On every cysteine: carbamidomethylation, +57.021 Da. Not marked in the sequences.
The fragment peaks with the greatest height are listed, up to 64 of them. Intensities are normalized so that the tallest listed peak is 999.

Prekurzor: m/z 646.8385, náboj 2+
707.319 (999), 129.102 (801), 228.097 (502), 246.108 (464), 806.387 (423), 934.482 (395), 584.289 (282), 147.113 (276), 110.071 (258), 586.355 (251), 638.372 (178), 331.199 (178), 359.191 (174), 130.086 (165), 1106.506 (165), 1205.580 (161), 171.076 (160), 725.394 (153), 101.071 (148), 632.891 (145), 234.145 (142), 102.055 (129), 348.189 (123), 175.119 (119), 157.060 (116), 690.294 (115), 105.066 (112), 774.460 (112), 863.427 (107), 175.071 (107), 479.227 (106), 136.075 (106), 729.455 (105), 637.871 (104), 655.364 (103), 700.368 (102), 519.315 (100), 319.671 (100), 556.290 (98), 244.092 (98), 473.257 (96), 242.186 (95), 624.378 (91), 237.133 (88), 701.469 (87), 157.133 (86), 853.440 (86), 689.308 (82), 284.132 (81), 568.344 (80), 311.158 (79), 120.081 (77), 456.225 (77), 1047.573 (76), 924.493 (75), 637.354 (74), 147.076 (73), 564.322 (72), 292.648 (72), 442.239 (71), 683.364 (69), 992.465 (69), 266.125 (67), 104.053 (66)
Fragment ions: 147.113: y1, 234.145: y2, 348.189: y3, 479.227: y4, 707.319: y6, 806.387: y7, 934.482: y8, 1047.573: y9, 175.071: b2, 246.108: b3, 359.191: b4, 586.355: b6, 129.102: y1-H2O, 130.086: y1-NH3, 689.308: y6-H2O, 690.294: y6-NH3, 157.060: b2-H2O, 228.097: b3-H2O, 568.344: b6-H2O, 147.076: a2, 331.199: a4, 242.186: int(IK), 104.053: Imm-M
Rank 1: SSAIKVPMMNSK [0.99]
Mods: none
Elemental formula: C54H97N15O17S2
Calculated monoisotopic mass: 1291.6628 Da
Backbone bonds with an ion: 9 of 11
Stretches of unproven order: P7-M8

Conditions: For digestion, trypsin was used. Data acquired on Orbitrap Exploris 480.